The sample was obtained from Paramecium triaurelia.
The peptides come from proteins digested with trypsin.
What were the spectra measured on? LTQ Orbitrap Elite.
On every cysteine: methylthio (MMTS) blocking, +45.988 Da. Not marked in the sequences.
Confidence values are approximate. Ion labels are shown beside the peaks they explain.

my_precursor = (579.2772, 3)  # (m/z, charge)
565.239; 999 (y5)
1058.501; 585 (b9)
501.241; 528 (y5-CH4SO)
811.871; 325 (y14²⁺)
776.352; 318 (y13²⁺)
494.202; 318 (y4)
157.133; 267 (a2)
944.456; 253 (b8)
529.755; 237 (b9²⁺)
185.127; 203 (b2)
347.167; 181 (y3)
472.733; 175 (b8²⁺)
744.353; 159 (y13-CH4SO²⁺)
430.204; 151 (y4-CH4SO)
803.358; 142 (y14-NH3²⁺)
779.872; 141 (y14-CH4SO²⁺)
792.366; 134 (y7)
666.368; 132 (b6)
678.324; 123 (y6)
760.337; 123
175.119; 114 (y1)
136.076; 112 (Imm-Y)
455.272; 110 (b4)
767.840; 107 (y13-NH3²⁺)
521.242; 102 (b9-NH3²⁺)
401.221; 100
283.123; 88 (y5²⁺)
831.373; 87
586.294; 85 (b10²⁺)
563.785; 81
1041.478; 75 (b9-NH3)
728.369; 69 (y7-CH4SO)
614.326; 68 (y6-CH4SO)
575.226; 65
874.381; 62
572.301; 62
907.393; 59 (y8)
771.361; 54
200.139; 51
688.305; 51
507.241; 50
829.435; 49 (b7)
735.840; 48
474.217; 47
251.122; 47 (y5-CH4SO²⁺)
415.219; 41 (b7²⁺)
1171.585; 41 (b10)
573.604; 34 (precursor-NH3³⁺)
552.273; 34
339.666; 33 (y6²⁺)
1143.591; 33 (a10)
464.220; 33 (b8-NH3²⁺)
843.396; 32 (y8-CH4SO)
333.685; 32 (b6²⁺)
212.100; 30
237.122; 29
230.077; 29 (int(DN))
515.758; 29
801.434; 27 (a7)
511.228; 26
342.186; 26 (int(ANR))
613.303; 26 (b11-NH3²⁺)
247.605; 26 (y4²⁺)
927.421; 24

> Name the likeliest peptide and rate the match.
{"LANRPNYDNIAM(ox)GDR": "confident"}